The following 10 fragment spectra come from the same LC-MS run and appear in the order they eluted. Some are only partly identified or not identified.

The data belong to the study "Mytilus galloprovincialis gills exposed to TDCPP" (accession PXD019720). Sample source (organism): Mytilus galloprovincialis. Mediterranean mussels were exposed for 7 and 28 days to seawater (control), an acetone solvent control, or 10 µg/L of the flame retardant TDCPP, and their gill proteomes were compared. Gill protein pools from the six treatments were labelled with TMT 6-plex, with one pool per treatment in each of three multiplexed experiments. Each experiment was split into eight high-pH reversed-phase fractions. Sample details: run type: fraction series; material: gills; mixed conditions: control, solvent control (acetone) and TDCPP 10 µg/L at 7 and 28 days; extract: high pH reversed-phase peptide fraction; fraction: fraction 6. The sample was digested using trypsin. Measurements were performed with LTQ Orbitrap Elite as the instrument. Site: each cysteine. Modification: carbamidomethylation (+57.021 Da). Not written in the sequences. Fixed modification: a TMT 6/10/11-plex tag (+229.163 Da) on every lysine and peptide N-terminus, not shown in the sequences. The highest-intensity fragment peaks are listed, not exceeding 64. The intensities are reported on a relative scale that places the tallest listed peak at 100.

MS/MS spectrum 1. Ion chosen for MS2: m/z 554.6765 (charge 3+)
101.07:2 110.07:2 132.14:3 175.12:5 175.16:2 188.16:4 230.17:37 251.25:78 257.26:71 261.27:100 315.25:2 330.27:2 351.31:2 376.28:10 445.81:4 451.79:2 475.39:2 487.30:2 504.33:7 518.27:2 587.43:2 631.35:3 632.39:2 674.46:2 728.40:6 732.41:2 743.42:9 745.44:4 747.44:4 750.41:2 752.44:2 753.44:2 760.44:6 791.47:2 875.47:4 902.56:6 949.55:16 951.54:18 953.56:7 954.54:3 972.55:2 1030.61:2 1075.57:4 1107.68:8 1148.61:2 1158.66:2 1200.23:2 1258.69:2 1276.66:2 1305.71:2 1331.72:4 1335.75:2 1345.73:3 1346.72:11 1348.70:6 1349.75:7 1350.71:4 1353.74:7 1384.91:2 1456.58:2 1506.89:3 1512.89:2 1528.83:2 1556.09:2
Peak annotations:
- immonium Q, 101.07
- intact tag, 230.17
- y1, 376.28
- b4(2+), 451.79
- y2-NH3, 487.30
- y2, 504.33
- b1, 587.43
- y3, 632.39
- b2, 674.46
- y4-NH3, 743.42
- y4, 760.44
- y5, 875.47
- b4, 902.56
- b5, 1030.61
- y7, 1075.57
- b6, 1158.66
Match: KSLDQQQK - 90%
Modifications: only the fixed ones
Elemental formula: C64[13C]12H131N16[15N]3O21
Precursor mass error: -0.2 ppm
Bonds covered: 7 of 7

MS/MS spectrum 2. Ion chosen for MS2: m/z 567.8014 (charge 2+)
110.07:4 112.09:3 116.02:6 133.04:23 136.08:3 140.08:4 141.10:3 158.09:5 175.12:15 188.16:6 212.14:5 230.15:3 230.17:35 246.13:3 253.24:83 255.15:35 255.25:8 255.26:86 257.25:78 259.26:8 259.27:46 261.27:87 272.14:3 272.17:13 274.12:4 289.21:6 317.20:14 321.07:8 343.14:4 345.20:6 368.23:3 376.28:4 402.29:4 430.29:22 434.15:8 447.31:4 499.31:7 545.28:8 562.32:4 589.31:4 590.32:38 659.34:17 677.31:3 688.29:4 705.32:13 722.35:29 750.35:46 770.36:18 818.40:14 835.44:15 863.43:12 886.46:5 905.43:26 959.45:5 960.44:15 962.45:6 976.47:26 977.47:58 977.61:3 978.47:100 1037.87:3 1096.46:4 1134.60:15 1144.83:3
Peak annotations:
- immonium R-NH3, 112.09
- immonium C(cam), 133.04
- y1-NH3, 158.09
- y1, 175.12
- intact tag, 230.17
- y2-NH3, 255.15
- y2, 272.17
- y3-NH3, 368.23
- a2, 402.29
- b2, 430.29
- y4, 545.28
- a3, 562.32
- b3, 590.32
- y5-NH3, 688.29
- y5, 705.32
- a4, 722.35
- b4, 750.35
- a5, 835.44
- b5, 863.43
- precursor, 1134.60
Match: TVCCLPR - 98%
Modifications: only the fixed ones
Elemental formula: C44[13C]4H84N13[15N]O13S2
Precursor mass error: -0.5 ppm
Bonds covered: 5 of 6

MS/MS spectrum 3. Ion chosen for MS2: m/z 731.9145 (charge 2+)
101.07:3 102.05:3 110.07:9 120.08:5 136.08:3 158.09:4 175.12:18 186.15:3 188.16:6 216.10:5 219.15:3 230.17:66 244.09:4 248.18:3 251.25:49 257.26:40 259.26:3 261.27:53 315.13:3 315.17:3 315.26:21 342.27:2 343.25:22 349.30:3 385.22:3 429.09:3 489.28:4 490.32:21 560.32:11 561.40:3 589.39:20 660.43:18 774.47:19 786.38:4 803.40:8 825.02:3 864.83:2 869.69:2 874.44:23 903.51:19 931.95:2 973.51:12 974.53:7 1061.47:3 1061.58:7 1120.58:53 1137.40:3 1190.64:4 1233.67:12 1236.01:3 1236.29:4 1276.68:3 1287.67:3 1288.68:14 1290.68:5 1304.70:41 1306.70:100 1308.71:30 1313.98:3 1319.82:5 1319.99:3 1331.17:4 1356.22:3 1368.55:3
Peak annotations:
- immonium Q, 101.07
- immonium E, 102.05
- immonium F, 120.08
- y1-NH3, 158.09
- y1, 175.12
- intact tag, 230.17
- int(ANE), 315.13
- int(SQV), 315.17
- a1, 315.26
- b1, 343.25
- y3-NH3, 385.22
- y4, 489.28
- b2, 490.32
- y5, 560.32
- a3, 561.40
- b3, 589.39
- b4, 660.43
- b5, 774.47
- y7-NH3, 786.38
- y7, 803.40
- y8, 874.44
- b6, 903.51
- y9, 973.51
- b8, 1061.58
- y10, 1120.58
Match: IFVANEASQVR - 99%
Modifications: only the fixed ones
Elemental formula: C62[13C]4H108N17[15N]O19
Precursor mass error: +0.1 ppm
Bonds covered: 9 of 10

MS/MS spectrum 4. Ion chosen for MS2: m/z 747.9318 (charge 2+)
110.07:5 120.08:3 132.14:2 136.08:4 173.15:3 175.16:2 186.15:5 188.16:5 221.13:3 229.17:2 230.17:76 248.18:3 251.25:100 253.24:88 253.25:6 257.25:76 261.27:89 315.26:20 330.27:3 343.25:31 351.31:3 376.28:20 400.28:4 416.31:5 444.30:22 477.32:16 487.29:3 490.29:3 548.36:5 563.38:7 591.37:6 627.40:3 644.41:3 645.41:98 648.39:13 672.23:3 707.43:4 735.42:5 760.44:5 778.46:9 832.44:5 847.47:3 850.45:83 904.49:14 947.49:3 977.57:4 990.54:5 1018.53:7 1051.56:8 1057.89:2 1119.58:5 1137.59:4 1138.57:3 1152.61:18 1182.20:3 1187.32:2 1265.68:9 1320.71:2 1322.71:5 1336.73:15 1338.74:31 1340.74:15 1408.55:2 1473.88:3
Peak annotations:
- immonium F, 120.08
- intact tag, 230.17
- a1, 315.26
- b1, 343.25
- y1, 376.28
- a2, 416.31
- b2, 444.30
- y2, 477.32
- y3, 548.36
- a3, 563.38
- b3, 591.37
- y4-H2O, 627.40
- y4, 645.41
- b4, 648.39
- a5, 707.43
- b5, 735.42
- y5, 760.44
- b6-H2O, 832.44
- y6, 847.47
- b6, 850.45
- y7, 904.49
- b7, 947.49
- a8, 990.54
- b8, 1018.53
- y8, 1051.56
- b9, 1119.58
- y9, 1152.61
Match: LTFGSDPATK - 99%
Modifications: only the fixed ones
Elemental formula: C62[13C]8H113N13[15N]2O20
Precursor mass error: -0.3 ppm
Bonds covered: 9 of 9

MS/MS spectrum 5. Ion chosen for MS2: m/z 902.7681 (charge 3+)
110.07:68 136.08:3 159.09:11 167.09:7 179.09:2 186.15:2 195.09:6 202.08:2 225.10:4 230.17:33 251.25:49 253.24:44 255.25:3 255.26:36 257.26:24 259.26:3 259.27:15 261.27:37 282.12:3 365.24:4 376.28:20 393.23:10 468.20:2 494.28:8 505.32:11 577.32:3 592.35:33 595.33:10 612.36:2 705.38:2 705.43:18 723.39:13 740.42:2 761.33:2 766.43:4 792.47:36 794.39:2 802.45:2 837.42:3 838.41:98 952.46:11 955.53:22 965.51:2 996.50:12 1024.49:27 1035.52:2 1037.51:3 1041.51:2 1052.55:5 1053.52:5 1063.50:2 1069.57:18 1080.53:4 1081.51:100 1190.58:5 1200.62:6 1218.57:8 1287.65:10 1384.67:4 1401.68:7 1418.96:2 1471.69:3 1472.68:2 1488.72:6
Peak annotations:
- immonium H, 110.07
- immonium Y, 136.08
- immonium W, 159.09
- int(GH-CO), 167.09
- int(GH), 195.09
- int(SN), 202.08
- int(HS), 225.10
- intact tag, 230.17
- int(GHS), 282.12
- a1, 365.24
- y1, 376.28
- b1, 393.23
- int(WGHS), 468.20
- b2, 494.28
- y2, 505.32
- b3-H2O, 577.32
- y3, 592.35
- b3, 595.33
- b4-H2O, 705.38
- y4, 705.43
- b4, 723.39
- y5, 792.47
- b5, 838.41
- y6, 955.53
- a6, 996.50
- b6, 1024.49
- y7-NH3, 1052.55
- a7, 1053.52
- b7-H2O, 1063.50
- y7, 1069.57
- b7, 1081.51
- a8, 1190.58
- y8, 1200.62
- b8, 1218.57
- y9, 1287.65
- y10-NH3, 1384.67
- y10, 1401.68
- y11-NH3, 1471.69
- y11, 1488.72
Match: YTTQDWGHSNSMNYSLSEK - 99%
Modifications: only the fixed ones
Elemental formula: C112[13C]8H178N28[15N]2O39S
Precursor mass error: +1.0 ppm
Bonds covered: 18 of 18

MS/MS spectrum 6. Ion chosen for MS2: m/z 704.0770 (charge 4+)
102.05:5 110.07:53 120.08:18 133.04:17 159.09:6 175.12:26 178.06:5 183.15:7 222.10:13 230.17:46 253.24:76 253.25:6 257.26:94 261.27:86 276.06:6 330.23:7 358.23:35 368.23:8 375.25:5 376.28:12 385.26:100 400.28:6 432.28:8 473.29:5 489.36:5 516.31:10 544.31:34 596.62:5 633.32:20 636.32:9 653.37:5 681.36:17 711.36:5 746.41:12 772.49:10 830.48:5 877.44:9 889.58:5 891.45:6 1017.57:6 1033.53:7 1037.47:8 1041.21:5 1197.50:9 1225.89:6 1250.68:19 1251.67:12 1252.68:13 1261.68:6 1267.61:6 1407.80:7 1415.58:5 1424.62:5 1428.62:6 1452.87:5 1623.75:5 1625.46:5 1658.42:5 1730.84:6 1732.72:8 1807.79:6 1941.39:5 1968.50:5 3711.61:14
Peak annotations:
- immonium E, 102.05
- immonium H, 110.07
- immonium F, 120.08
- immonium C(cam), 133.04
- immonium W, 159.09
- y1, 175.12
- intact tag, 230.17
- a1, 330.23
- b1, 358.23
- y3-NH3, 368.23
- y3, 385.26
- a2, 516.31
- b2, 544.31
- int(CKD), 633.32
- a3, 653.37
- b3, 681.36
- y9(2+), 711.36
- int(ICKD), 746.41
- y6, 1017.57
- y8, 1261.68
Match: QWHEDCFCCMICKDPIR - 99%
Modifications: only the fixed ones
Elemental formula: C114[13C]8H187N31[15N]2O33S5
Precursor mass error: +0.3 ppm
Bonds covered: 8 of 16

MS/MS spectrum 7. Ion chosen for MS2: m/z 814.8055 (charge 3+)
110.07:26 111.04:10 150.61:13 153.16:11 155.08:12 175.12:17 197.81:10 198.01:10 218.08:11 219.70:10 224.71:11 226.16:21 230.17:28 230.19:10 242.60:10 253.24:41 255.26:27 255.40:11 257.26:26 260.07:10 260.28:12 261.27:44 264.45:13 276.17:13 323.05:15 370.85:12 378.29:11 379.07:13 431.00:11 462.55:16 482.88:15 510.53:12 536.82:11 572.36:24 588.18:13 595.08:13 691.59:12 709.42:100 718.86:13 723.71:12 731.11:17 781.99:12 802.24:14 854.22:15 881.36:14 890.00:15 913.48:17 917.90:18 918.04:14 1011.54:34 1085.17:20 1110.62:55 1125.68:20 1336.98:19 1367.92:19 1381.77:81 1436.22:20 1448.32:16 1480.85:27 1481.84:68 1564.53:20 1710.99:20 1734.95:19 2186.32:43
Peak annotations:
- immonium H, 110.07
- y1, 175.12
- intact tag, 230.17
- b3, 572.36
- b4, 709.42
- y9, 1011.54
- y10, 1110.62
- y13, 1381.77
- y14, 1480.85
Match: IQTHPGVVGTIVVNNEGIPIR - 90%
Modifications: only the fixed ones
Elemental formula: C106[13C]4H185N30[15N]O31
Precursor mass error: -0.4 ppm
Bonds covered: 7 of 20

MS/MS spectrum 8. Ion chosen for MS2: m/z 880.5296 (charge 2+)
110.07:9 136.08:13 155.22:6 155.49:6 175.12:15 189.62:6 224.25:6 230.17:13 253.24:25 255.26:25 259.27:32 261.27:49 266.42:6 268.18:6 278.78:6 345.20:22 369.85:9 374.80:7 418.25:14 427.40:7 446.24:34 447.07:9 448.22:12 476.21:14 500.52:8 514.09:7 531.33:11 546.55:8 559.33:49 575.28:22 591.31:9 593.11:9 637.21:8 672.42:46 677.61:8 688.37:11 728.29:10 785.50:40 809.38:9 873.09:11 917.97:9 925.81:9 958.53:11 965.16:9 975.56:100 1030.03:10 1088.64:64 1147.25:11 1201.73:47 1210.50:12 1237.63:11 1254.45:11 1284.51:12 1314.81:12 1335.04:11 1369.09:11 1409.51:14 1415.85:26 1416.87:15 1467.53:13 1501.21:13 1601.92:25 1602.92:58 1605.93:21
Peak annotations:
- immonium Y, 136.08
- y1, 175.12
- intact tag, 230.17
- b1, 345.20
- a2, 418.25
- b2, 446.24
- int(PTGGY), 476.21
- a3, 531.33
- b3, 559.33
- int(PTGGYV), 575.28
- b4, 672.42
- b5, 785.50
- y9-NH3, 958.53
- y9, 975.56
- y10, 1088.64
- y11, 1201.73
- y12, 1314.81
- y13, 1415.85
Match: DTIIIPTGGYVIIR - 70%; alternatively DTIILPTGGYVIIR - 20%
I/L variants: identical fragment masses.

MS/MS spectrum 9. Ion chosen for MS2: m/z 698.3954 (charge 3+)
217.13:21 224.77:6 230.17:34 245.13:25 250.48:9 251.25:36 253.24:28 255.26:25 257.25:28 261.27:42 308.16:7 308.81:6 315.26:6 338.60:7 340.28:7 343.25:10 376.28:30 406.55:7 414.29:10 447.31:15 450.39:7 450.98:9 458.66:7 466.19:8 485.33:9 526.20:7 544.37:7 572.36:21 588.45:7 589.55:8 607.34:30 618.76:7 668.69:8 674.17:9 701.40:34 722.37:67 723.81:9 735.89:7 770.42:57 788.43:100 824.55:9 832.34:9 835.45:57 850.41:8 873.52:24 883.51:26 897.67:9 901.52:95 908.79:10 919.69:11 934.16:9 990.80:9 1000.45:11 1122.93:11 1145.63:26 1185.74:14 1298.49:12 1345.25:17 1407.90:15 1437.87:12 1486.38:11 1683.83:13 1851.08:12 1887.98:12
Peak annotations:
- int(PF-CO), 217.13
- intact tag, 230.17
- int(PF), 245.13
- a1, 315.26
- b1, 343.25
- y1, 376.28
- b2, 414.29
- y2, 447.31
- b3, 485.33
- a4, 544.37
- b4, 572.36
- y3, 607.34
- b5, 701.40
- y4, 722.37
- b6-H2O, 770.42
- b6, 788.43
- y5, 835.45
- a7, 873.52
- b7-H2O, 883.51
- b7, 901.52
- b9, 1145.63
Match: IAASESLPFLIDCAK - 99%
Modifications: only the fixed ones
Elemental formula: C89[13C]8H159N19[15N]2O27S
Precursor mass error: -0.0 ppm
Bonds covered: 13 of 14

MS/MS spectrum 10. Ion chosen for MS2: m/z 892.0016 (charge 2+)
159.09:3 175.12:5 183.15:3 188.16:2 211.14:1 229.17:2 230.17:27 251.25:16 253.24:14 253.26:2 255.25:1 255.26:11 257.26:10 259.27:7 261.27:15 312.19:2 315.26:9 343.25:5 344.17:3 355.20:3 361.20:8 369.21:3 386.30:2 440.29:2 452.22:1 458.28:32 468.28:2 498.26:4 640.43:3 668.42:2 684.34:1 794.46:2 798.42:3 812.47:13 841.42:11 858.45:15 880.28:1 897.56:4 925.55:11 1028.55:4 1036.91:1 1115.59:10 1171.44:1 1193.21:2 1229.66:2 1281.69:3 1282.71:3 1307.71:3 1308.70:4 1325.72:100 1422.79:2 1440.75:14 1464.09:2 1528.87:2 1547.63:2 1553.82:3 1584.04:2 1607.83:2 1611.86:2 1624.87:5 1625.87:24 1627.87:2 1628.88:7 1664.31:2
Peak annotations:
- immonium W, 159.09
- y1, 175.12
- int(PL-CO), 183.15
- int(PL), 211.14
- intact tag, 230.17
- int(PLT), 312.19
- a1, 315.26
- b1, 343.25
- y2-NH3, 344.17
- int(PLSG), 355.20
- y2, 361.20
- int(PLTG), 369.21
- b2, 458.28
- int(PLSGI), 468.28
- int(PLTGE), 498.26
- a4, 640.43
- b4, 668.42
- int(PLTGEW), 684.34
- b6-H2O, 794.46
- b6, 812.47
- y7-NH3, 841.42
- y7, 858.45
- a7, 897.56
- b7, 925.55
- y9, 1028.55
- y10, 1115.59
- y12-H2O, 1307.71
- y12-NH3, 1308.70
- y12, 1325.72
- y13, 1440.75
Match: IDPLSGIPLTGEWR - 99%
Modifications: only the fixed ones
Elemental formula: C79[13C]4H132N19[15N]O23
Precursor mass error: +0.4 ppm
Bonds covered: 8 of 13